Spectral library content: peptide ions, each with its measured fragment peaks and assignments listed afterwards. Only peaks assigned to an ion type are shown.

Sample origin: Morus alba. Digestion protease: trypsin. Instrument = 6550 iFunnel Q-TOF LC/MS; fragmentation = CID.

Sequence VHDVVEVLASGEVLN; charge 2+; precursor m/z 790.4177
72.0800[27] <Imm-V>
86.0946[48] <Imm-L/I>
133.0602[37] <y1+>
246.1420[100] <y2+>
345.2108[33] <y3+>
474.2559[13] <y4+>
544.7861[12] <b11-H2O++>
609.3035[12] <b12-H2O++>
618.3080[86] <y6+>
667.8499[14] <b13++>
689.3413[30] <y7+>
802.4244[17] <y8+>
891.4963[15] <b8+>
1235.6123[39] <b12+>
1334.6907[19] <b13+>
Est. probability: 99%